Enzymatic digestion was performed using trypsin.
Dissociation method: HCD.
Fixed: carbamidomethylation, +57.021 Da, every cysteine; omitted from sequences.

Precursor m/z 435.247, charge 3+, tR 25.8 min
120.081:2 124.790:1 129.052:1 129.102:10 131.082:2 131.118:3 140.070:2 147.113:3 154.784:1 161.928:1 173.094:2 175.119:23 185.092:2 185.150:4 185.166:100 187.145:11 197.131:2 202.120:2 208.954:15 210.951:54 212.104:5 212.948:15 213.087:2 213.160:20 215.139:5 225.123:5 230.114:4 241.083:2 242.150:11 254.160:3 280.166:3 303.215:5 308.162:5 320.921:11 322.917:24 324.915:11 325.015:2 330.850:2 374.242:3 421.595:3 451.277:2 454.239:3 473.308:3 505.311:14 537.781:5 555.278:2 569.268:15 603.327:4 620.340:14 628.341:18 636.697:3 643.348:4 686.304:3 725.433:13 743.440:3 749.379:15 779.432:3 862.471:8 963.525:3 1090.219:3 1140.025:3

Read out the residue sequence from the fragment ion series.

Precursor m/z 435.247, charge 3+, neutral mass 1302.719 Da.

y-ion ladder, read starting at the C-terminus, from H2O plus a proton (19.018):
y1 175.119: +156.101 = R
y2 303.215: +128.096 = K
y4 505.311: +202.096 = a gap that may be A + M, or T + T (this step gives no order)
y5 620.340: +115.029 = D
y6 749.379: +129.039 = E
y7 862.471: +113.092 = L/I
Difference between MH+ and the last y ion: 441.26 = a gap, not read here

What the steps support is [441.26 Da]LED[202.096 Da]KR; they leave the rest open. Mass does not tell L from I, so L stands for either.

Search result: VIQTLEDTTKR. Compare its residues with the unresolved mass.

Gap 441.26 -> VIQT (441.259)
Gap 202.096 -> TT (202.095)
Whole peptide: calculated 1302.714 Da, measured 1302.719.

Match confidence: 99%
Fragment matches:
m/z 175.119: y1
m/z 185.166: a2
m/z 213.160: b2
m/z 303.215: y2
m/z 505.311: y4
m/z 537.781: y9-NH3^2
m/z 620.340: y5
m/z 749.379: y6
m/z 862.471: y7